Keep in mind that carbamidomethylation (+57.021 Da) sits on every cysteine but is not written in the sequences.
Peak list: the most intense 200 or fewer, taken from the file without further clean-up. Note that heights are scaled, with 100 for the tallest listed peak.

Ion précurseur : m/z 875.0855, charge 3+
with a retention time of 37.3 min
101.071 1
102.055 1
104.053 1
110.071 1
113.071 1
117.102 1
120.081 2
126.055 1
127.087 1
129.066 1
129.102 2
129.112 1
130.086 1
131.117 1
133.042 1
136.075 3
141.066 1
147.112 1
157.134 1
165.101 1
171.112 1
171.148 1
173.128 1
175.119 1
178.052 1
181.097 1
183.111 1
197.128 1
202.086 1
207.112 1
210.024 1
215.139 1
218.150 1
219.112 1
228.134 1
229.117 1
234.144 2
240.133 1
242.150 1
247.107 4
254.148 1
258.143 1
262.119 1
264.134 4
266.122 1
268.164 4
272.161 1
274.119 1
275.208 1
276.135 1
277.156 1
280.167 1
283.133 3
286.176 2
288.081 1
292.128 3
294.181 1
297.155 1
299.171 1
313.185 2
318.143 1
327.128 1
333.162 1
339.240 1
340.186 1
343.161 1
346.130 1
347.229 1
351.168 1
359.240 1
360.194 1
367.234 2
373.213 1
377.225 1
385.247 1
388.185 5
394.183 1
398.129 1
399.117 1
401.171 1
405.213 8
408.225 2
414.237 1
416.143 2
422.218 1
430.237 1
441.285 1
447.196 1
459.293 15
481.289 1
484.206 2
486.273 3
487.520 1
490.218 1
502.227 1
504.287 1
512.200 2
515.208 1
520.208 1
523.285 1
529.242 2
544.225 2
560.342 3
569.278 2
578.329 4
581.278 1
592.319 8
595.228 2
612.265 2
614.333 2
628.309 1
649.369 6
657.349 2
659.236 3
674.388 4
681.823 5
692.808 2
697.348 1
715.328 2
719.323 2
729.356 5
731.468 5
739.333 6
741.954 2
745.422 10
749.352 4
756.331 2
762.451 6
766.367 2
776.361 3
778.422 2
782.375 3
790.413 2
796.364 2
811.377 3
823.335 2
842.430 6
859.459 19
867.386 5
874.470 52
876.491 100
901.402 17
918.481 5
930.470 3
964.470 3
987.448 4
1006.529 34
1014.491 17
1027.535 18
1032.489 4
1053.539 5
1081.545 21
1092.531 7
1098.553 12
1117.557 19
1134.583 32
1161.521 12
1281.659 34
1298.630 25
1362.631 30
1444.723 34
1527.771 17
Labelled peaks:
147.11 → y1 +K
275.21 → y2 +K
459.29 → y4 +PS
560.34 → y5 +T
674.39 → y6 +N
745.42 → y7 +A
373.21 → y7++
859.46 → y8 +N
430.24 → y8++
1006.53 → y9 +F
1134.58 → y10 +Q
1281.66 → y11 +F
1444.72 → y12 +Y
292.13 → b2 +QY
405.21 → b3 +L
504.29 → b4 +V
1032.49 → b9
129.10 → y1-H2O
130.09 → y1-NH3
441.29 → y4-H2O
272.16 → y5-NH3++
657.35 → y6-NH3
842.43 → y8-NH3
1117.56 → y10-NH3
987.45 → y17-H2O++
274.12 → b2-H2O
388.19 → b3-NH3
486.27 → b4-H2O
614.33 → b5-H2O
729.36 → b6-H2O
901.40 → b8-H2O
1014.49 → b9-H2O
1161.52 → b10-H2O
101.07 → a1
264.13 → a2
377.23 → a3
228.13 → internal-VQ
229.12 → internal-DI
262.12 → internal-FN
276.14 → internal-FQ
277.16 → internal-YL
288.08 → internal-DGD
313.19 → internal-PSK
343.16 → internal-VQD
414.24 → internal-TPSK
416.14 → internal-QDGD
447.20 → internal-FNAN
104.05 → imm(M)
120.08 → imm(F)
136.08 → imm(Y)
Likeliest peptide: QYLVQDGDIM[Oxidation]YFQFNANTPSKK
Posterior probability: 99%
PTMs: oxidation on M10
Elemental formula: C118H175N29O37S
Calculated monoisotopic mass: 2622.2424 Da
Bond coverage: 15 of 21
Neutral mass: 2622.235 Da
Order not shown by the fragments: Q1-Y2, Q5-I9, P19-S20

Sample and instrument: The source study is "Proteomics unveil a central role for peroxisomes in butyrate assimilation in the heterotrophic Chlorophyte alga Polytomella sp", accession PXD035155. Organism of origin: Polytomella sp. SAG 198.80. Conditions of this sample: strain: SAG 198.80; material: cells; medium: HBP medium with butyrate (1 gC/L); time: exponential growth phase. The protease used was trypsin. Spectrometer: Q Exactive HF.